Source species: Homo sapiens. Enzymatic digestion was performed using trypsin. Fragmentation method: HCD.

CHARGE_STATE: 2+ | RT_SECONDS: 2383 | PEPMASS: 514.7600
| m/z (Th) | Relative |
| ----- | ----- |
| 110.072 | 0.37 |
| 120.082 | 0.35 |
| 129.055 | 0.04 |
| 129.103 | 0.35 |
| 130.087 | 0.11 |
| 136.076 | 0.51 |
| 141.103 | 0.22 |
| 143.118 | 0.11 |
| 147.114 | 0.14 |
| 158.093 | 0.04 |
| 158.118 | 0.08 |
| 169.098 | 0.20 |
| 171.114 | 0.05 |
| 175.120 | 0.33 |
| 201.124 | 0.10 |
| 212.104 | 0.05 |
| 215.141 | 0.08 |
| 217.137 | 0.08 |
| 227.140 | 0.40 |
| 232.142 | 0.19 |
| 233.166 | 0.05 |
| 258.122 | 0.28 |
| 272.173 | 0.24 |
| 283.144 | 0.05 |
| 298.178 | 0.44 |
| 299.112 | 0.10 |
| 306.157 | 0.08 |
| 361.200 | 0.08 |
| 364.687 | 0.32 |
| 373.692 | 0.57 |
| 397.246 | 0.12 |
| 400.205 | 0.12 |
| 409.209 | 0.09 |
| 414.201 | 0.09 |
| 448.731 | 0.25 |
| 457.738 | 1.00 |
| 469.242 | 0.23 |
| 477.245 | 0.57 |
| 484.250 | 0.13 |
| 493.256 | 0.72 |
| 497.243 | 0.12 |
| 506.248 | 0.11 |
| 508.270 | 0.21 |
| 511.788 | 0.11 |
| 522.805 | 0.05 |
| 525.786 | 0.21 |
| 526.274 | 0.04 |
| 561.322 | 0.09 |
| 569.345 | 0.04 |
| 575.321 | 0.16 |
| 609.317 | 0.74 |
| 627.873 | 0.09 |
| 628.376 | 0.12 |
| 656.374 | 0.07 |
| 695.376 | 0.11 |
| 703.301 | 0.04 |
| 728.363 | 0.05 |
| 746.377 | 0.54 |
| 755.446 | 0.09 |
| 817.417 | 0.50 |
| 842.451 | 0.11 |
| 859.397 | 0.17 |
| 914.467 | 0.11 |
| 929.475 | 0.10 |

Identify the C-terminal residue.
The residue is arginine (R).

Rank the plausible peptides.
[Carbamyl]-APAHTFWR 99%

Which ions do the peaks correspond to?
457.738  y7(2+)
609.317  y4
373.692  y5(2+)
746.377  y5
817.417  y6
110.072  H immonium
120.082  F immonium
175.120  y1
364.687  y5-H2O(2+)
448.731  y7-H2O(2+)
141.103  internal PA-CO
508.270  y3
169.098  internal PA
400.205  y6-H2O(2+)
914.467  y7
506.248  precursor-NH3(2+)
409.209  y6(2+)
306.157  internal PAH
361.200  y2
283.144  b3
728.363  y5-H2O
212.104  b2
158.093  y1-NH3